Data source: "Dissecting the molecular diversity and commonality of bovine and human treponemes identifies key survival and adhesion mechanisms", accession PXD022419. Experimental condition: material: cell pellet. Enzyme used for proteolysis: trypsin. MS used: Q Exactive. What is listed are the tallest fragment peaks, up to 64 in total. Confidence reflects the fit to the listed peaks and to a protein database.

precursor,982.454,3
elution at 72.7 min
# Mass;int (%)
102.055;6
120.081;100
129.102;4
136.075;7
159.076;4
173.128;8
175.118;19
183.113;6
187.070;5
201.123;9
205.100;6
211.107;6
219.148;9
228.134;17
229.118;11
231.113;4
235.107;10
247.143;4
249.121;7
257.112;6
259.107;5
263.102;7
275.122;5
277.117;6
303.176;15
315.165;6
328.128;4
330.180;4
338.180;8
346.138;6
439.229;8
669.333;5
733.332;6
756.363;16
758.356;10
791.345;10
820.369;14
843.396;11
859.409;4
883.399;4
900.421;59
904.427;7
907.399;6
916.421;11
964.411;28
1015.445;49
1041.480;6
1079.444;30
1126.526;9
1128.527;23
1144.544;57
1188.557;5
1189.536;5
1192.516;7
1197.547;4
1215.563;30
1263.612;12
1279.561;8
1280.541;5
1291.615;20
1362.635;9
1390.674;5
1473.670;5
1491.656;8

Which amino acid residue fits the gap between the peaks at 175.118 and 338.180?
Observed difference: 163.062. Matching residue: tyrosine (Y). Residue mass: 163.063.

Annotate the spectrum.
175.118,y1 +R
338.180,y2 +Y
439.229,y3 +T
733.332,y5 +FM(ox)
820.369,y6 +S
907.399,y7 +S
964.411,y8 +G
1079.444,y9 +D
1192.516,y10 +L
1279.561,y11 +S
1015.445,y17++
228.134,b2 +LN
315.165,b3 +S
758.356,b7
859.409,b8 +T
916.421,b9 +G
1144.544,b11 +LD
1291.615,b12 +F
1390.674,b13 +V
669.333,y5-CH4SO
756.363,y6-CH4SO
843.396,y7-CH4SO
900.421,y8-CH4SO
1128.527,y10-CH4SO
1215.563,y11-CH4SO
1362.635,y12-CH4SO
211.107,b2-NH3
1126.526,b11-H2O
1263.612,a12
159.076,int SA
173.128,int SL-CO
183.113,int SL-H2O
187.070,int AD
201.123,int SL
219.148,int FV-CO
229.118,int LD
235.107,int FS
247.143,int FV
249.121,int EF-CO
259.107,int EF-H2O
263.102,int DF
277.117,int EF
102.055,imm E
120.081,imm F
136.075,imm Y

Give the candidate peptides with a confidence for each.
LNSADKETGLDFVEFSLDGSSFM(ox)TYR [near certain]